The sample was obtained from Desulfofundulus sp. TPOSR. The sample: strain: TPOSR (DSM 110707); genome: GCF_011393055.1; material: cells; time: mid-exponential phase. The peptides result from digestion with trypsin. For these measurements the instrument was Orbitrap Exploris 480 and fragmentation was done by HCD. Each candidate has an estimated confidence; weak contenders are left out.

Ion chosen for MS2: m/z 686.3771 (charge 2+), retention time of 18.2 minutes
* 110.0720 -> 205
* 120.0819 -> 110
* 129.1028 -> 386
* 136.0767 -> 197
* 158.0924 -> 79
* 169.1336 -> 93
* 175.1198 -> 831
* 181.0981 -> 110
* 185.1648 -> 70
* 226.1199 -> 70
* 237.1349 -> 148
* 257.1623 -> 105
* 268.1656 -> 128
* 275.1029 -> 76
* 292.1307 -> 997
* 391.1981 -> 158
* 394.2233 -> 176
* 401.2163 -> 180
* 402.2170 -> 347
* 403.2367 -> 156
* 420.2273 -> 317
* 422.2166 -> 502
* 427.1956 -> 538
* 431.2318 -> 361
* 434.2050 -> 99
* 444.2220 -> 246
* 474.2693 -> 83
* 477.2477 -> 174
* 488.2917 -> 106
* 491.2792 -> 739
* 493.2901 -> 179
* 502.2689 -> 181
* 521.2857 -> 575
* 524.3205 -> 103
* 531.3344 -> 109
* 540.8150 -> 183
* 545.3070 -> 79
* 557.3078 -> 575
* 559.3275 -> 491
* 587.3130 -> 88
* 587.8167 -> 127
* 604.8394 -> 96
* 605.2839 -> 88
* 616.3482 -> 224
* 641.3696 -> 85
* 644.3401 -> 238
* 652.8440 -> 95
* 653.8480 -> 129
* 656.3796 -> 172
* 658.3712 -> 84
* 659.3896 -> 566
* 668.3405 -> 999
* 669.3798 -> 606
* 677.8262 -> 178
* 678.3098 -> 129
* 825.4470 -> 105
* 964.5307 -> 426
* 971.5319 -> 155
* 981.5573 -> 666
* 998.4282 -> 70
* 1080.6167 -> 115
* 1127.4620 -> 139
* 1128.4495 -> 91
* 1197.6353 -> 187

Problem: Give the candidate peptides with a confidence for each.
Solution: YQVPVEVRPER [confident, 99%]

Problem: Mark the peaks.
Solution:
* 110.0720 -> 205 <n/a>
* 120.0819 -> 110 <n/a>
* 129.1028 -> 386 <n/a>
* 136.0767 -> 197 <imm Y>
* 158.0924 -> 79 <y1-NH3>
* 169.1336 -> 93 <n/a>
* 175.1198 -> 831 <y1>
* 181.0981 -> 110 <n/a>
* 185.1648 -> 70 <n/a>
* 226.1199 -> 70 <n/a>
* 237.1349 -> 148 <n/a>
* 257.1623 -> 105 <n/a>
* 268.1656 -> 128 <n/a>
* 275.1029 -> 76 <b2-NH3>
* 292.1307 -> 997 <b2>
* 391.1981 -> 158 <b3>
* 394.2233 -> 176 <n/a>
* 401.2163 -> 180 <y3>
* 402.2170 -> 347 <n/a>
* 403.2367 -> 156 <n/a>
* 420.2273 -> 317 <n/a>
* 422.2166 -> 502 <n/a>
* 427.1956 -> 538 <n/a>
* 431.2318 -> 361 <n/a>
* 434.2050 -> 99 <n/a>
* 444.2220 -> 246 <n/a>
* 474.2693 -> 83 <n/a>
* 477.2477 -> 174 <n/a>
* 488.2917 -> 106 <n/a>
* 491.2792 -> 739 <y8++>
* 493.2901 -> 179 <n/a>
* 502.2689 -> 181 <n/a>
* 521.2857 -> 575 <n/a>
* 524.3205 -> 103 <n/a>
* 531.3344 -> 109 <n/a>
* 540.8150 -> 183 <y9++>
* 545.3070 -> 79 <n/a>
* 557.3078 -> 575 <y4>
* 559.3275 -> 491 <a5>
* 587.3130 -> 88 <b5>
* 587.8167 -> 127 <n/a>
* 604.8394 -> 96 <y10++>
* 605.2839 -> 88 <n/a>
* 616.3482 -> 224 <n/a>
* 641.3696 -> 85 <n/a>
* 644.3401 -> 238 <n/a>
* 652.8440 -> 95 <n/a>
* 653.8480 -> 129 <n/a>
* 656.3796 -> 172 <y5>
* 658.3712 -> 84 <n/a>
* 659.3896 -> 566 <n/a>
* 668.3405 -> 999 <n/a>
* 669.3798 -> 606 <n/a>
* 677.8262 -> 178 <n/a>
* 678.3098 -> 129 <n/a>
* 825.4470 -> 105 <n/a>
* 964.5307 -> 426 <y8-NH3>
* 971.5319 -> 155 <b8>
* 981.5573 -> 666 <y8>
* 998.4282 -> 70 <n/a>
* 1080.6167 -> 115 <y9>
* 1127.4620 -> 139 <n/a>
* 1128.4495 -> 91 <n/a>
* 1197.6353 -> 187 <b10>

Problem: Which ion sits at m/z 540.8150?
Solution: The m/z 540.8150 peak is y9++, meaning the last 9 residues (VPVEVRPER), charge 2+.

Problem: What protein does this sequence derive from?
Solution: Small ribosomal subunit protein uS7 (rpsG, A0A6N7ILQ7, Desulfofundulus thermobenzoicus), residues 85 to 95; it is shared, with other genes numbering 1.

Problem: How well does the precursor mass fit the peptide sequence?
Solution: Theory gives m/z 686.3726; the error is then +6.6 ppm.

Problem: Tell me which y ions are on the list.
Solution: y1, y3, y4, y5, y8, y9 and y10.